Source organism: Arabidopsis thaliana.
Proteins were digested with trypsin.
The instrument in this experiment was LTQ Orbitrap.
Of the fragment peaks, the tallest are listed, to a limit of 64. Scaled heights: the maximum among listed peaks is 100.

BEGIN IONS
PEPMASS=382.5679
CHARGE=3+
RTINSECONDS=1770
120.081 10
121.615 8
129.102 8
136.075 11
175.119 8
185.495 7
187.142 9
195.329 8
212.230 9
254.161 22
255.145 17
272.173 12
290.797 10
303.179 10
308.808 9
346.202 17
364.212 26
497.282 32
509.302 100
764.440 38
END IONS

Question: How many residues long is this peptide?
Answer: Number of residues: 10.

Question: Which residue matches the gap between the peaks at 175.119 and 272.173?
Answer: The distance between the peaks is 97.054, which fits the residue mass of proline (P), 97.053.

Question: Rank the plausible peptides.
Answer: KPRPVAPQPR
Confidence: confident

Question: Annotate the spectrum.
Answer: {"175.119": "y1", "272.173": "y2", "497.282": "y4", "764.440": "y7", "509.302": "y9 2+", "254.161": "y2-H2O", "255.145": "y2-NH3"}

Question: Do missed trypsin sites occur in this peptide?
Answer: Missed sites: 0.